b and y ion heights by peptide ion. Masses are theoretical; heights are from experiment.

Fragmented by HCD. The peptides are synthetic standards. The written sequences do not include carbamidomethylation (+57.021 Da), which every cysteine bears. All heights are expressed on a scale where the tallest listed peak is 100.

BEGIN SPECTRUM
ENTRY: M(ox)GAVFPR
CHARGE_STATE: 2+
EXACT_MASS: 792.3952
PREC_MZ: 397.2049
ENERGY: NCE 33
175.119 [32] y1
272.172 [1] y2
375.170 [6] b4
419.240 [100] y3
646.367 [11] y6
END SPECTRUM

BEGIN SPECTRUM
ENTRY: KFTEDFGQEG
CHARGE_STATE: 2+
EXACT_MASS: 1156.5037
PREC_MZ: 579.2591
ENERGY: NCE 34
205.082 [26] y2
276.171 [22] b2
377.218 [15] b3
384.682 [5] b6^2
413.193 [8] b7^2
506.261 [20] b4
621.288 [100] b5
768.356 [62] b6
825.378 [41] b7
953.436 [75] b8
END SPECTRUM

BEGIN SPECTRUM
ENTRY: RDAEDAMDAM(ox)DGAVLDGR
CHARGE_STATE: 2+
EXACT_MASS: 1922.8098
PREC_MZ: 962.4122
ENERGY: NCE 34
175.119 [22] y1
232.140 [100] y2
272.135 [14] b2
347.167 [7] y3
587.242 [62] b5
687.378 [57] y7
802.405 [6] y8
904.346 [44] b8
1020.478 [10] y10
1237.446 [9] b11
END SPECTRUM

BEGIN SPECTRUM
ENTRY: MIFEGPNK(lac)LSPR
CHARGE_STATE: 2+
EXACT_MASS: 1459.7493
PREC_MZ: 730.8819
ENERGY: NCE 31
175.119 [100] y1
245.132 [48] b2
272.172 [14] y2
359.204 [25] y3
392.200 [16] b3
442.253 [15] y7^2
470.764 [24] y8^2
472.288 [18] y4
551.784 [4] b9^2
595.300 [3] b10^2
672.404 [8] y5
786.447 [1] y6
883.500 [45] y7
940.521 [74] y8
1069.564 [16] y9
1189.592 [1] b10
1216.632 [30] y10
1329.716 [32] y11
END SPECTRUM